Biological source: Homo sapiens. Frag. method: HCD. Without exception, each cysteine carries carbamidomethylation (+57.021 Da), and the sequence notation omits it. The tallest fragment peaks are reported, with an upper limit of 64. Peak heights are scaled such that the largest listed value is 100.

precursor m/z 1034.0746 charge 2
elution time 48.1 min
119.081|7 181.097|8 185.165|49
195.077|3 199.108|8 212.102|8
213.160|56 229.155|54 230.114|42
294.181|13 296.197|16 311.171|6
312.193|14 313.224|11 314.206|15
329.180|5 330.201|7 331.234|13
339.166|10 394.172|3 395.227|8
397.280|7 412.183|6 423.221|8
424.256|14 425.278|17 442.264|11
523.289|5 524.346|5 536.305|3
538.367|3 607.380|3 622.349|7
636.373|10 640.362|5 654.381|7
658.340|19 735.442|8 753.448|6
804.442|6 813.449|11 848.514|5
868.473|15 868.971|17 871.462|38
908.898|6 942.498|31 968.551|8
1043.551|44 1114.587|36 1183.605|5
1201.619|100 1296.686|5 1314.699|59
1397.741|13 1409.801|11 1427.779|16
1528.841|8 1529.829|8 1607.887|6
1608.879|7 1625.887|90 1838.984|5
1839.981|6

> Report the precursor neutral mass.
2066.135 Da, which is the difference m/z − 1.00728 multiplied by 2.

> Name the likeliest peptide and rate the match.
LVTQPTLLSATAGRPSGSTPL
Confidence: 99%
Other possibilities: none

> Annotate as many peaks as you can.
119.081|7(unknown) 181.097|8(PT-H2O internal) 185.165|49(a2)
195.077|3(unknown) 199.108|8(PT internal) 212.102|8(TQ-H2O internal)
213.160|56(b2) 229.155|54(y2) 230.114|42(TQ internal)
294.181|13(unknown) 296.197|16(b3-H2O) 311.171|6(VTQ-H2O internal)
312.193|14(y3-H2O) 313.224|11(unknown) 314.206|15(b3)
329.180|5(VTQ internal) 330.201|7(y3) 331.234|13(unknown)
339.166|10(unknown) 394.172|3(unknown) 395.227|8(unknown)
397.280|7(unknown) 412.183|6(unknown) 423.221|8(unknown)
424.256|14(b4-H2O) 425.278|17(PTLL internal) 442.264|11(b4)
523.289|5(unknown) 524.346|5(unknown) 536.305|3(unknown)
538.367|3(unknown) 607.380|3(unknown) 622.349|7(b6-H2O)
636.373|10(unknown) 640.362|5(b6) 654.381|7(unknown)
658.340|19(y7) 735.442|8(b7-H2O) 753.448|6(b7)
804.442|6(y17-H2O²⁺) 813.449|11(y17²⁺) 848.514|5(b8-H2O)
868.473|15(y18-H2O²⁺) 868.971|17(y18-NH3²⁺) 871.462|38(y9)
908.898|6(unknown) 942.498|31(y10) 968.551|8(unknown)
1043.551|44(y11) 1114.587|36(y12) 1183.605|5(y13-H2O)
1201.619|100(y13) 1296.686|5(y14-H2O) 1314.699|59(y14)
1397.741|13(unknown) 1409.801|11(b14) 1427.779|16(y15)
1528.841|8(y16) 1529.829|8(unknown) 1607.887|6(y17-H2O)
1608.879|7(y17-NH3) 1625.887|90(y17) 1838.984|5(b19)
1839.981|6(b19 iso1)